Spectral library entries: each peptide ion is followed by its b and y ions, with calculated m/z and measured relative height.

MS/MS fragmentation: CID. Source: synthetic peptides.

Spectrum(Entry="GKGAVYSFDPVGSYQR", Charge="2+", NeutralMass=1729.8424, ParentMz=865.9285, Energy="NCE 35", mz=[303.178, 314.182, 413.251, 461.225, 463.224, 466.241, 511.751, 553.273, 561.285, 576.314, 578.275, 610.294, 633.312, 659.807, 663.346, 709.341, 709.363, 714.843, 744.859, 773.370, 806.416, 810.414, 837.418, 921.442, 925.441, 1022.494, 1068.511, 1121.563, 1155.543, 1178.584, 1265.616, 1318.606, 1417.675, 1428.679, 1488.712, 1545.733, 1556.738], intensity=[1, 1, 8, 1, 1, 2, 1, 3, 1, 11, 1, 11, 1, 1, 5, 2, 2, 1, 2, 1, 100, 10, 2, 18, 55, 1, 15, 6, 33, 2, 2, 42, 10, 1, 2, 6, 1], ion=["y2", "b4", "b5", "y8++", "b9++", "y3", "b10++", "y4", "b11++", "b6", "y10++", "y5", "b13++", "y11++", "b7", "y12++", "y6", "b14++", "y13++", "y14++", "y7", "b8", "y15++", "y8", "b9", "b10", "y9", "b11", "y10", "b12", "b13", "y11", "y12", "b14", "y13", "y14", "b15"])

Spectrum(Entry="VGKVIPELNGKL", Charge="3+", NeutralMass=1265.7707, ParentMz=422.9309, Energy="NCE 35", mz=[132.102, 143.100, 157.097, 216.134, 249.176, 260.197, 272.676, 285.192, 297.702, 317.218, 337.198, 362.224, 384.261, 385.724, 418.766, 431.261, 442.266, 475.787, 497.345, 504.298, 544.345, 555.848, 568.345, 584.358, 594.397, 673.388, 723.440, 770.441, 836.524, 950.567, 982.593, 1007.588], intensity=[3, 1, 2, 3, 5, 4, 29, 7, 18, 20, 1, 53, 5, 100, 1, 72, 3, 8, 81, 1, 54, 8, 20, 61, 2, 9, 38, 5, 2, 1, 1, 1], ion=["y1", "b3++", "b2", "y4++", "b5++", "y2", "y5++", "b3", "b6++", "y3", "y6++", "b7++", "b4", "y7++", "b8++", "y4", "y8++", "b9++", "b5", "b10++", "y5", "y10++", "b11++", "y11++", "b6", "y6", "b7", "y7", "b8", "b9", "y9", "b10"])

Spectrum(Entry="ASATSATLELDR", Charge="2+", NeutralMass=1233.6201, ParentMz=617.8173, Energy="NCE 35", mz=[175.119, 230.114, 290.146, 331.161, 403.230, 409.224, 418.193, 489.230, 503.264, 532.273, 538.783, 582.299, 590.278, 645.357, 703.362, 746.404, 817.441, 832.405, 904.473, 945.489, 1005.521, 1060.516, 1076.558, 1163.590], intensity=[2, 1, 23, 16, 38, 1, 12, 24, 7, 84, 24, 6, 20, 55, 24, 100, 67, 15, 67, 19, 30, 10, 10, 1], ion=["y1", "b3", "y2", "b4", "y3", "y7++", "b5", "b6", "y9++", "y4", "y10++", "y11++", "b7", "y5", "b8", "y6", "y7", "b9", "y8", "b10", "y9", "b11", "y10", "y11"])

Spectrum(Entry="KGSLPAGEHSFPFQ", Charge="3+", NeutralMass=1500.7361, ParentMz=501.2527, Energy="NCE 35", mz=[147.076, 186.124, 242.150, 273.156, 277.668, 294.145, 306.179, 370.701, 381.682, 386.240, 391.198, 439.230, 446.203, 474.714, 482.746, 483.293, 510.233, 538.266, 554.330, 556.280, 558.759, 604.807, 615.301, 625.298, 678.341, 687.328, 740.394, 762.357, 877.453, 891.400, 948.421, 964.485, 1019.458, 1111.553], intensity=[4, 1, 1, 1, 1, 2, 1, 1, 1, 1, 8, 1, 1, 1, 1, 1, 1, 1, 1, 24, 1, 8, 1, 1, 100, 2, 1, 1, 1, 1, 1, 1, 1, 1], ion=["y1", "b2", "b5++", "b3", "b6++", "y2", "b7++", "b8++", "y6++", "b4", "y3", "b9++", "y7++", "y8++", "b10++", "b5", "y9++", "y4", "b6", "b11++", "y10++", "b12++", "y11++", "y5", "b13++", "y13++", "b8", "y6", "b9", "y7", "y8", "b10", "y9", "b11"])

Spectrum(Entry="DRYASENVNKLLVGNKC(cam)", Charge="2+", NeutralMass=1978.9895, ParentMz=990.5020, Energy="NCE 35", mz=[307.143, 421.186, 435.199, 466.273, 468.215, 478.208, 506.236, 523.295, 525.236, 577.276, 589.283, 593.268, 629.850, 645.826, 690.360, 694.372, 702.367, 722.310, 737.888, 751.902, 773.406, 780.412, 803.444, 836.353, 837.434, 901.481, 931.539, 932.989, 935.422, 1045.582, 1049.465, 1144.651, 1177.560, 1258.694, 1290.644, 1387.736, 1403.728, 1474.768, 1502.796, 1545.805, 1559.818, 1673.861, 1708.869, 1801.956], intensity=[2, 2, 1, 1, 1, 18, 4, 1, 1, 13, 2, 4, 1, 2, 18, 2, 3, 17, 3, 4, 1, 3, 15, 11, 12, 83, 8, 100, 21, 10, 17, 4, 30, 11, 28, 7, 31, 11, 52, 1, 8, 6, 2, 1], ion=["y2", "y3", "b3", "y8++", "b8++", "y4", "b4", "y9++", "b9++", "y5", "b10++", "b5", "y11++", "b11++", "y6", "y12++", "b12++", "b6", "y13++", "b13++", "y14++", "b14++", "y7", "b7", "b15++", "b16++", "y8", "y16++", "b8", "y9", "b9", "y10", "b10", "y11", "b11", "y12", "b12", "y13", "b13", "y14", "b14", "b15", "y15", "b16"])

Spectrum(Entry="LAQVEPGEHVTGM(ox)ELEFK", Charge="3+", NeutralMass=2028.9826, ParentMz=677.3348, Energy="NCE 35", mz=[212.116, 294.181, 313.187, 333.179, 412.255, 423.224, 435.207, 481.241, 535.265, 536.308, 541.298, 581.299, 603.795, 609.809, 638.351, 665.350, 668.316, 683.327, 695.372, 696.827, 745.353, 804.390, 809.875, 812.386, 824.415, 859.409, 868.912, 869.407, 923.438, 942.446, 958.957, 961.474, 970.455, 1060.542, 1069.523, 1161.590, 1206.582, 1218.611, 1489.699], intensity=[1, 2, 9, 1, 5, 1, 1, 1, 2, 2, 9, 3, 8, 69, 2, 6, 24, 1, 1, 3, 53, 2, 46, 2, 1, 100, 3, 5, 41, 2, 8, 1, 4, 1, 1, 1, 2, 1, 1], ion=["y3++", "y2", "b3", "y5++", "b4", "y3", "y7++", "b9++", "y9++", "y4", "b5", "b11++", "y10++", "b12++", "b6", "y5", "y11++", "b13++", "b7", "y12++", "y13++", "b15++", "y14++", "y6", "b8", "y15++", "b16++", "y7", "y16++", "b17++", "y17++", "b9", "y8", "b10", "y9", "b11", "y10", "b12", "y13"])

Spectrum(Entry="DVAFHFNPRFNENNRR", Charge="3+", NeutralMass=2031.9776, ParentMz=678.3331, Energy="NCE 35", mz=[215.103, 223.135, 280.157, 286.140, 331.220, 344.678, 359.171, 401.699, 416.193, 433.208, 445.263, 475.234, 542.770, 553.284, 559.306, 570.267, 601.810, 616.304, 658.832, 673.325, 688.349, 717.336, 732.366, 737.847, 794.868, 800.896, 831.378, 851.890, 874.430, 909.948, 928.431, 929.940, 949.460, 959.483, 1084.532, 1105.561, 1202.614, 1231.601, 1345.644, 1474.686, 1588.729, 1702.772], intensity=[10, 1, 8, 15, 1, 1, 7, 1, 1, 3, 1, 4, 11, 2, 4, 15, 46, 3, 29, 1, 1, 8, 46, 4, 3, 49, 14, 5, 48, 23, 1, 100, 2, 1, 4, 1, 1, 1, 1, 2, 1, 1], ion=["b2", "y3++", "y4++", "b3", "y2", "y5++", "b6++", "y6++", "b7++", "b4", "y3", "y7++", "b9++", "y8++", "y4", "b5", "y9++", "b10++", "y10++", "b11++", "y5", "b6", "y11++", "b12++", "b13++", "y12++", "b7", "b14++", "y13++", "y14++", "b8", "b15++", "y7", "y15++", "b9", "y8", "y9", "b10", "b11", "b12", "b13", "b14"])

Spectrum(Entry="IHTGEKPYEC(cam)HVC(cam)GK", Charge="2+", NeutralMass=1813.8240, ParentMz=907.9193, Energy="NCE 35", mz=[352.198, 364.165, 382.208, 409.219, 445.186, 463.233, 528.261, 538.262, 575.244, 600.292, 639.292, 666.357, 676.806, 703.813, 726.340, 732.324, 760.323, 763.410, 782.848, 806.356, 834.867, 851.377, 926.473, 1052.429, 1055.516, 1149.482, 1215.546, 1277.577, 1352.605, 1406.619, 1451.674, 1463.641, 1564.688, 1611.704, 1701.747], intensity=[6, 20, 1, 1, 1, 8, 1, 17, 1, 7, 2, 25, 4, 2, 4, 3, 24, 1, 55, 18, 20, 22, 5, 4, 17, 100, 7, 23, 9, 2, 28, 18, 21, 1, 1], ion=["b3", "y3", "b7++", "b4", "y7++", "y4", "b9++", "b5", "y9++", "y5", "y10++", "b6", "b11++", "y11++", "b12++", "y12++", "y6", "b7", "y13++", "b13++", "b14++", "y14++", "b8", "y8", "b9", "y9", "b10", "y10", "b11", "y11", "b12", "y12", "y13", "b13", "y14"])

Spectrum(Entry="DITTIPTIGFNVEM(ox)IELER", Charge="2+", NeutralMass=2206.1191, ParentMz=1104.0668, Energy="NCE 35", mz=[330.166, 417.246, 431.214, 544.298, 546.288, 641.350, 648.319, 659.372, 676.829, 733.371, 742.398, 806.408, 832.422, 855.482, 888.964, 912.504, 935.450, 939.487, 990.011, 1034.519, 1059.572, 1148.562, 1173.615, 1272.683, 1295.630, 1352.651, 1401.726, 1465.736, 1548.761, 1566.783, 1661.845, 1663.836, 1776.920, 1790.888, 1877.968, 1903.972, 1979.015], intensity=[1, 1, 2, 8, 2, 1, 1, 1, 1, 2, 4, 2, 28, 3, 6, 1, 5, 4, 5, 2, 5, 7, 1, 2, 7, 44, 1, 9, 1, 2, 2, 100, 1, 1, 1, 1, 1], ion=["b3", "y3", "b4", "b5", "y4", "b6", "y10++", "y5", "y11++", "y12++", "b7", "y6", "y14++", "b8", "y15++", "b9", "y7", "y16++", "y17++", "y8", "b10", "y9", "b11", "b12", "y10", "y11", "b13", "y12", "b14", "y13", "b15", "y14", "y15", "b16", "y16", "b17", "y17"])

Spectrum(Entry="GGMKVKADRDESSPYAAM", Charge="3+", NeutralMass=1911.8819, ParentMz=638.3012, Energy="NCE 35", mz=[221.095, 237.131, 246.091, 292.133, 336.697, 374.186, 394.210, 455.196, 472.261, 473.254, 529.774, 552.249, 594.296, 601.349, 621.259, 656.777, 672.386, 681.328, 720.825, 726.313, 729.854, 770.359, 787.413, 811.386, 834.406, 846.904, 855.355, 882.423, 928.438, 943.514, 1058.541, 1126.483, 1187.584, 1274.616, 1361.648], intensity=[4, 1, 1, 1, 1, 1, 1, 1, 1, 1, 1, 3, 1, 1, 1, 1, 3, 7, 1, 1, 1, 1, 1, 21, 1, 85, 1, 100, 1, 1, 1, 1, 1, 1, 1], ion=["y2", "b5++", "b3", "y3", "b7++", "b4", "b8++", "y4", "b9++", "b5", "b10++", "y5", "b11++", "b6", "y11++", "y12++", "b7", "b13++", "y13++", "y7", "b14++", "y14++", "b8", "b15++", "y15++", "b16++", "y8", "b17++", "y17++", "b9", "b10", "y10", "b11", "b12", "b13"])

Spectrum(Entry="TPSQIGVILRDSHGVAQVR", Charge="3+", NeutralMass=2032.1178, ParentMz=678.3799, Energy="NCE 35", mz=[199.108, 237.145, 274.187, 286.140, 315.190, 383.720, 402.246, 414.198, 427.236, 473.283, 484.749, 527.282, 533.324, 562.800, 572.352, 584.304, 590.838, 619.342, 629.373, 634.354, 683.372, 702.883, 725.418, 731.394, 753.929, 766.432, 780.928, 796.456, 810.471, 816.447, 853.464, 874.500, 880.476, 909.540, 918.016, 930.010, 966.542, 968.491, 1065.641, 1124.592, 1180.668, 1267.700, 1350.760, 1404.759], intensity=[1, 1, 1, 1, 1, 4, 1, 8, 14, 6, 1, 9, 1, 7, 6, 2, 3, 14, 25, 2, 1, 7, 9, 6, 100, 6, 5, 1, 83, 2, 9, 21, 3, 12, 82, 5, 5, 3, 1, 1, 7, 2, 1, 1], ion=["b2", "y4++", "y2", "b3", "y6++", "y7++", "y3", "b4", "y8++", "y4", "y9++", "b5", "b10++", "y10++", "y5", "b6", "b11++", "y11++", "y6", "b12++", "b7", "b13++", "y13++", "b14++", "y14++", "y7", "b15++", "b8", "y15++", "b16++", "y8", "y16++", "b17++", "b9", "y17++", "b18++", "y18++", "y9", "b10", "y10", "b11", "b12", "y12", "b13"])

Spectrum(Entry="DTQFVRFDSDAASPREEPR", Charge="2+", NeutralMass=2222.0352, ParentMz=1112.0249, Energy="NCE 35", mz=[345.140, 401.214, 492.209, 506.762, 530.257, 591.277, 606.270, 607.792, 665.305, 686.358, 738.839, 747.378, 769.350, 783.411, 816.890, 847.400, 866.424, 870.443, 894.447, 911.921, 939.958, 941.480, 976.443, 1009.474, 1012.517, 1024.969, 1054.511, 1096.506, 1127.544, 1211.533, 1214.576, 1282.570, 1329.603, 1353.607, 1440.639, 1476.671, 1537.692, 1632.772, 1693.793, 1822.835, 1878.909, 1951.878], intensity=[1, 4, 2, 1, 5, 1, 1, 1, 1, 1, 1, 5, 1, 6, 1, 1, 2, 3, 17, 7, 2, 3, 25, 99, 100, 58, 72, 21, 3, 91, 61, 3, 3, 5, 5, 2, 1, 1, 5, 5, 1, 10], ion=["b3", "y3", "b4", "y9++", "y4", "b5", "b10++", "y11++", "y12++", "y5", "y13++", "b6", "b14++", "y6", "y14++", "b15++", "y15++", "y7", "b7", "b16++", "y16++", "y8", "b17++", "b8", "y9", "b18++", "y18++", "b9", "y10", "b10", "y11", "b11", "y12", "b12", "b13", "y13", "b14", "y14", "b15", "b16", "y16", "b17"])

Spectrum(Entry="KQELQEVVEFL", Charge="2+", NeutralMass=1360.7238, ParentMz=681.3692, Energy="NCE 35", mz=[257.161, 279.170, 314.177, 386.203, 408.213, 428.232, 477.766, 499.287, 507.281, 542.288, 606.350, 615.822, 627.346, 735.392, 756.389, 855.457, 863.451, 954.525, 976.535, 1083.568, 1105.578, 1230.636, 1233.636], intensity=[1, 24, 1, 1, 11, 2, 5, 9, 18, 17, 10, 100, 11, 6, 7, 34, 3, 45, 1, 49, 1, 2, 1], ion=["b2", "y2", "b5++", "b3", "y3", "b7++", "b8++", "b4", "y4", "b9++", "y5", "b10++", "b5", "y6", "b6", "b7", "y7", "b8", "y8", "b9", "y9", "b10", "y10"])

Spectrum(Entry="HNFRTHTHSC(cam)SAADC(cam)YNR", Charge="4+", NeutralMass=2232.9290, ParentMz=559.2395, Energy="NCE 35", mz=[175.119, 185.764, 200.092, 219.447, 226.616, 252.109, 265.133, 278.143, 289.162, 306.632, 344.502, 364.145, 373.513, 397.196, 399.178, 399.664, 426.856, 435.182, 447.508, 447.720, 452.225, 455.867, 478.698, 479.546, 503.225, 516.250, 526.877, 541.567, 559.766, 560.560, 594.911, 602.229, 612.256, 612.594, 639.781, 649.265, 656.326, 661.616, 683.297, 687.280, 699.631, 718.815, 721.283, 727.283, 754.334, 789.812, 793.385, 798.320, 811.847, 869.357, 891.863, 894.433, 918.387, 956.389, 991.921, 1030.416, 1031.492, 1048.942, 1116.420, 1118.524, 1203.452], intensity=[2, 1, 1, 1, 1, 1, 1, 1, 8, 8, 1, 13, 6, 2, 1, 11, 25, 6, 2, 2, 33, 33, 2, 64, 61, 12, 10, 100, 1, 1, 13, 3, 37, 37, 7, 2, 1, 6, 9, 2, 15, 37, 2, 50, 29, 12, 1, 38, 21, 7, 3, 1, 1, 8, 1, 1, 1, 1, 1, 1, 1], ion=["y1", "b4+++", "b3++", "b5+++", "y3++", "b2", "b6+++", "b4++", "y2", "y4++", "b8+++", "y5++", "b9+++", "b6++", "b3", "y6++", "b10+++", "y7++", "y11+++", "b7++", "y3", "b11+++", "y8++", "b12+++", "b13+++", "b8++", "y13+++", "b14+++", "b9++", "y14+++", "b15+++", "y10++", "y4", "y15+++", "b10++", "b16+++", "b5", "y16+++", "b11++", "b17+++", "y17+++", "b12++", "y12++", "y5", "b13++", "y13++", "b6", "y6", "b14++", "y7", "b15++", "b7", "y15++", "y8", "y16++", "b17++", "b8", "y17++", "y9", "b9", "y10"])